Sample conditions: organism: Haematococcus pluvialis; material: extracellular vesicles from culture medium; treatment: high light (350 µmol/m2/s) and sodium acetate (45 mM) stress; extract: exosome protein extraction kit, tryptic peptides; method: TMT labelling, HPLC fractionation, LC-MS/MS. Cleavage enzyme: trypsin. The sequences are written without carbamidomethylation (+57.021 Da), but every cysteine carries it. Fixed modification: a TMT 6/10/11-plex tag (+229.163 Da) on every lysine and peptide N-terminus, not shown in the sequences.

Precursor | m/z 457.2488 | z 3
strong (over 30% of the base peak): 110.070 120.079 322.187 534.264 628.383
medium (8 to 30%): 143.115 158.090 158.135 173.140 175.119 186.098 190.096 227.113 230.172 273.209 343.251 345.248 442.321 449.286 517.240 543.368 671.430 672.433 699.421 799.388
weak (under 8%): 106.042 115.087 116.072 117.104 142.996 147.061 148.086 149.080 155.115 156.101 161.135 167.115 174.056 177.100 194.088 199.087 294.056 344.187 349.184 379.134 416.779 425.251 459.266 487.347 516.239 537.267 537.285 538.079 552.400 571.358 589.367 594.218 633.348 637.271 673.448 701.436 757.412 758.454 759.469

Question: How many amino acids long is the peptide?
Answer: 10 residues in total.

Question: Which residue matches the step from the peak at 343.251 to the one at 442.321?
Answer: Between the peaks lies a gap of 99.070, matching valine (V), for which the residue mass is 99.068.

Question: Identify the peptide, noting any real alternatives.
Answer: LVEGAHPDFR (prob. 0.99)

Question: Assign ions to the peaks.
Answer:
| m/z | ion |
|---|---|
| 110.07 | immonium H |
| 120.08 | immonium F |
| 158.09 | y(1)-17 |
| 175.12 | y(1) |
| 322.19 | y(2) |
| 343.25 | b(1) |
| 442.32 | b(2) |
| 517.24 | y(4)-17 |
| 534.26 | y(4) |
| 543.37 | a(3) |
| 571.36 | b(3) |
| 628.38 | b(4) |
| 671.43 | a(5) |
| 699.42 | b(5) |
| 799.39 | y(7) |

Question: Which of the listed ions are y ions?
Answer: y1, y2, y4 and y7.

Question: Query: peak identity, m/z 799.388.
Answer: The peak at m/z 799.388 comes from y(7), that is, the last 7 residues (GAHPDFR), charge 1+.

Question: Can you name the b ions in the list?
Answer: b1, b2, b3, b4 and b5.